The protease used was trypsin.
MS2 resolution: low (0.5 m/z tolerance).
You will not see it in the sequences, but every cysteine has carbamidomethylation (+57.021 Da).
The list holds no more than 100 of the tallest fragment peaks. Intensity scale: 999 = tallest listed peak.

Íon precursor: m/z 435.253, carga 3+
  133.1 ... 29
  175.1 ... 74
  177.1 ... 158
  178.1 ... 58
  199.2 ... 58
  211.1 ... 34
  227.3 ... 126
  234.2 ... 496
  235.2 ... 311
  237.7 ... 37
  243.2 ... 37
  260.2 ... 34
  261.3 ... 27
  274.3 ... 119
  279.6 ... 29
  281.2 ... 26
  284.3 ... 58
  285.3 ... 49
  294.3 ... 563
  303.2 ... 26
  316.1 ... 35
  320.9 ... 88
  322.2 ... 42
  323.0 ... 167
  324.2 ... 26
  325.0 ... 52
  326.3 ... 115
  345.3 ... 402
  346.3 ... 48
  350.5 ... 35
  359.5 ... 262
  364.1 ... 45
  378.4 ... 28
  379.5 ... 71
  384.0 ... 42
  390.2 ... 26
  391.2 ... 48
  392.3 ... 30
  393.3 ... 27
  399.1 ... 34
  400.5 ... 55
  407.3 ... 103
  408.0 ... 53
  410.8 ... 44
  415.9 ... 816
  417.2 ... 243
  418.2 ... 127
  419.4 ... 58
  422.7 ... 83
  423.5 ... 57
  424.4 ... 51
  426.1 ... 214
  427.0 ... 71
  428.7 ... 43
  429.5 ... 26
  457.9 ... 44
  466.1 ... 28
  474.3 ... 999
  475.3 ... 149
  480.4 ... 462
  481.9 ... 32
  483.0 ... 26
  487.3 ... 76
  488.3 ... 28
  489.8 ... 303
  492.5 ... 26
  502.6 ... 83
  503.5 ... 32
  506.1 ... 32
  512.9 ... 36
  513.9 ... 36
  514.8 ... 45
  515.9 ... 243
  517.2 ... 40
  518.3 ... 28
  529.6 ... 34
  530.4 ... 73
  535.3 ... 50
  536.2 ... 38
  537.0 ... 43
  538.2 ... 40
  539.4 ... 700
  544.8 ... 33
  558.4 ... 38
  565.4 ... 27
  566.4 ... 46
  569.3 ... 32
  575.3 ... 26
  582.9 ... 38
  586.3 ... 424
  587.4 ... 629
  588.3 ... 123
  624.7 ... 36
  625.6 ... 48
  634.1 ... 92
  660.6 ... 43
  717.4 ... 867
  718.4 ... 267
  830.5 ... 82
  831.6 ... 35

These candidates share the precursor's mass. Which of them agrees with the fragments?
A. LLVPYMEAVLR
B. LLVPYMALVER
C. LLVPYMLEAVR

C (LLVPYMLEAVR).

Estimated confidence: almost certain
Peak identities:
175.1  y1
274.3  y2
345.3  y3
474.3  y4
587.4  y5
294.3  y5²⁺
489.8  y8²⁺
539.4  y9²⁺
227.3  b2
326.3  b3
586.3  b5
717.4  b6
830.5  b7
415.9  b7²⁺
480.4  b8²⁺
515.9  b9²⁺
359.5  b6²⁺ or y6²⁺
475.3  y4+i
588.3  y5+i
831.6  b7+i